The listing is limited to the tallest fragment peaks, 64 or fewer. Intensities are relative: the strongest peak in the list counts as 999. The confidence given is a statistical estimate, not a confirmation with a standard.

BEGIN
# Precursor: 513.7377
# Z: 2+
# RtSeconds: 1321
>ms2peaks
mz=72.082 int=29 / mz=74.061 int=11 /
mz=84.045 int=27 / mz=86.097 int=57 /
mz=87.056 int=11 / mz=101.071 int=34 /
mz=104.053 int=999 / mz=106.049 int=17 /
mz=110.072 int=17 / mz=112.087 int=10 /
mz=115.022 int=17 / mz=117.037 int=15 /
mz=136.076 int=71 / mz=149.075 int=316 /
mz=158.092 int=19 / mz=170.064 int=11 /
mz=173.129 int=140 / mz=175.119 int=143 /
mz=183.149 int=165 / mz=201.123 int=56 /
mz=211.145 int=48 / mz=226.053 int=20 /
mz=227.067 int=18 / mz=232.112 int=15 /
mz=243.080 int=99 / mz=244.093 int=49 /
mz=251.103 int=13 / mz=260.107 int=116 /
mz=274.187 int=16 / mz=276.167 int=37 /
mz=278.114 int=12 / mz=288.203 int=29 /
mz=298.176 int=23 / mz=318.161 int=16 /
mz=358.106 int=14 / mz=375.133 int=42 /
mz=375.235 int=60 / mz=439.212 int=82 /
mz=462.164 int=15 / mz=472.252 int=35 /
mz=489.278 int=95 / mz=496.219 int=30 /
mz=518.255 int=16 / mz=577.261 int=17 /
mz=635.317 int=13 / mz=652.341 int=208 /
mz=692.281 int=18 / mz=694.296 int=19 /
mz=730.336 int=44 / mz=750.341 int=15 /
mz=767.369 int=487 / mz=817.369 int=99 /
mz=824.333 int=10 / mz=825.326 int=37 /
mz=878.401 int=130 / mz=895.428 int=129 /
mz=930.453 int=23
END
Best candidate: MQDYNSIR - 99%
Modifications: none | Formula: C42H67N13O15S | Mass error: +0.8 ppm | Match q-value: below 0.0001 | Source protein: Bax inhibitor-1/YccA family protein (Pden_1390, A1B1U7) | Measured neutral mass: 1025.461 Da
Annotation: 84.045 -> immonium Q-NH3, 86.097 -> immonium L/I, 87.056 -> immonium N, 101.071 -> immonium Q, 104.053 -> immonium M, 112.087 -> immonium R-NH3, 136.076 -> immonium Y, 158.092 -> y1-NH3+, 173.129 -> internal SI-CO, 175.119 -> y1+, 201.123 -> internal SI, 232.112 -> a2+, 243.080 -> b2-NH3+, 244.093 -> internal QD, 260.107 -> b2+, 278.114 -> internal YN, 288.203 -> y2+, 318.161 -> y5-NH3++, 358.106 -> b3-NH3+, 375.133 -> b3+, 375.235 -> y3+, 439.212 -> y7-H2O++, 472.252 -> y4-NH3+, 489.278 -> y4+, 635.317 -> y5-NH3+, 652.341 -> y5+, 750.341 -> y6-NH3+, 767.369 -> y6+, 878.401 -> y7-NH3+, 895.428 -> y7+

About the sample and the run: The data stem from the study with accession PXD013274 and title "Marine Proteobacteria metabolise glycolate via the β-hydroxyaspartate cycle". The material is from Paracoccus denitrificans PD1222. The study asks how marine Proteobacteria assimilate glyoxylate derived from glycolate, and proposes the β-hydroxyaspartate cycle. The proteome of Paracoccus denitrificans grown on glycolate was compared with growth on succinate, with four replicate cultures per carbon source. Sample conditions: strain: PD1222; material: cells; time: mid-exponential phase; extract: SDS lysate, tryptic peptides (SP3). Protein cleavage by trypsin. Which instrument? Q Exactive.